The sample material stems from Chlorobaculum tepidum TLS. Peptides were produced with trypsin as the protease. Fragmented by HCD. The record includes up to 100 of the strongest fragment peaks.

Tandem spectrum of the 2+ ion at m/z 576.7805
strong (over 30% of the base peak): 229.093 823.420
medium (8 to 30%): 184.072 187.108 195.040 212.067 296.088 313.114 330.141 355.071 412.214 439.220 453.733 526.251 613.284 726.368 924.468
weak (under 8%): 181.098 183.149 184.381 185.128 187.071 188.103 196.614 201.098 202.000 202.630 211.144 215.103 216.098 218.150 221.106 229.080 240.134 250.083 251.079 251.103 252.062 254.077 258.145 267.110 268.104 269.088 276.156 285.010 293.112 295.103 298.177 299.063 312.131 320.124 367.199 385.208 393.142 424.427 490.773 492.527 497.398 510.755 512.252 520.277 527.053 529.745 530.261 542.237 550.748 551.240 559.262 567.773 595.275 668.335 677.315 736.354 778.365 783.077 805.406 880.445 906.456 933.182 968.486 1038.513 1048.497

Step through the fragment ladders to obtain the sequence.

The precursor at m/z 576.7805 with charge 2+ has a neutral mass of 1151.546 Da.

With water plus a proton (19.018) as the starting point, the y ladder from the C-terminus reads:
y2 276.156: +257.138 = a gap that fits E + K, or R + T (order open)
y3 439.220: +163.064 = Y
y4 526.251: +87.031 = S
y5 613.284: +87.033 = S
y6 726.368: +113.084 = L/I
y7 823.420: +97.052 = P
y8 924.468: +101.048 = T
y9 1038.513: +114.045 = N
Beyond the last y ion, up to the whole peptide (MH+): 114.04 = N

Reading the b ions from the N-terminus, with a proton (1.007) as the start:
b2 229.093: +228.086 = a gap that fits M + P, or N + N (order open)
b3 330.141: +101.048 = T

Combined: NNTPLSSY(257.138 Da). These steps give only the mass of each gap. Each L may be isoleucine.

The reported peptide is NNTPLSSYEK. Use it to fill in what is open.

257.138 = EK (calculated 257.138)
Total: 1151.546 Da calculated, 1151.546 Da from the precursor.

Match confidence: 0.99
Matched peaks:
183.149  internal PL-CO
188.103  internal NT-CO
201.098  a2+
211.144  internal PL
212.067  b2-NH3+
216.098  internal NT
229.093  b2+
251.103  internal SY
258.145  y2-H2O+
276.156  y2+
293.112  internal YE
298.177  internal PLS
312.131  b3-H2O+
313.114  b3-NH3+
330.141  b3+
385.208  internal PLSS
412.214  y7++
439.220  y3+
453.733  y8-H2O++
510.755  y9-H2O++
526.251  y4+
567.773  precursor-H2O++
595.275  y5-H2O+
613.284  y5+
677.315  internal PLSSYE
726.368  y6+
805.406  y7-H2O+
823.420  y7+
906.456  y8-H2O+
924.468  y8+
1038.513  y9+